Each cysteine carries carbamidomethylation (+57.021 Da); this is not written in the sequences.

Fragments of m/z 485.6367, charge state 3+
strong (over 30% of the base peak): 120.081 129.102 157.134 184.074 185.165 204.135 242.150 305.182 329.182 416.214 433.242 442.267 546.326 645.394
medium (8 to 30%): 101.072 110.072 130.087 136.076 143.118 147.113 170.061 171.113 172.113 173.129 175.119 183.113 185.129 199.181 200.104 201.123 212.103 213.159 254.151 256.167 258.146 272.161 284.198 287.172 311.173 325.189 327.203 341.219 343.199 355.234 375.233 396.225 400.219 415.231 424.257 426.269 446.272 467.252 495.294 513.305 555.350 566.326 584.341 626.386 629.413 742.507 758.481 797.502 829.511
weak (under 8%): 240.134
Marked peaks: 147.113 -> y1 +K, 204.135 -> y2 +G, 305.182 -> y3 +T, 433.242 -> y4 +Q, 546.326 -> y5 +L, 645.394 -> y6 +V, 758.481 -> y7 +I, 829.511 -> y8 +A, 201.123 -> b2 +LS, 272.161 -> b3 +A, 442.267 -> b5 +VA, 555.350 -> b6 +I, 626.386 -> b7 +A, 129.102 -> y1-18, 130.087 -> y1-17, 287.172 -> y3-18, 415.231 -> y4-18, 416.214 -> y4-17, 183.113 -> b2-18, 254.151 -> b3-18, 424.257 -> b5-18, 173.129 -> a2, 143.118 -> int. AV-28, 157.134 -> int. AI-28, 171.113 -> int. AV, 185.129 -> int. AI, 185.165 -> int. IV-28, 213.159 -> int. IV, 240.134 -> int. SAV-18, 242.150 -> int. LQ, 256.167 -> int. AIA, 258.146 -> int. SAV, 284.198 -> int. VAI, 325.189 -> int. LQT-18, 327.203 -> int. AIAA, 329.182 -> int. SAVA, 341.219 -> int. VLQ, 343.199 -> int. LQT, 355.234 -> int. AVAI, 400.219 -> int. LQTG, 101.072 -> immonium Q
Suggested sequence: LSAVAIAAIVLQTGK
Chance of being right: 99%
Elemental formula: C66H119N17O19; Mass error: +1.0 ppm; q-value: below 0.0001; Organism: Neurospora crassa; Measured neutral mass: 1453.888 Da

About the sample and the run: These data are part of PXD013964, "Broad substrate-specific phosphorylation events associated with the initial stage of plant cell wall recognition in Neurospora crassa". Taxonomy: Neurospora crassa. Sample conditions: strain: FGSC 2489; genotype: wild type; medium: Vogel's salts, pre-grown on 2% sucrose; treatment: D-galacturonic acid + L-rhamnose; dose: 1 mM each; time: 2 minute. Enzyme: trypsin. Instrument for these spectra: Q Exactive.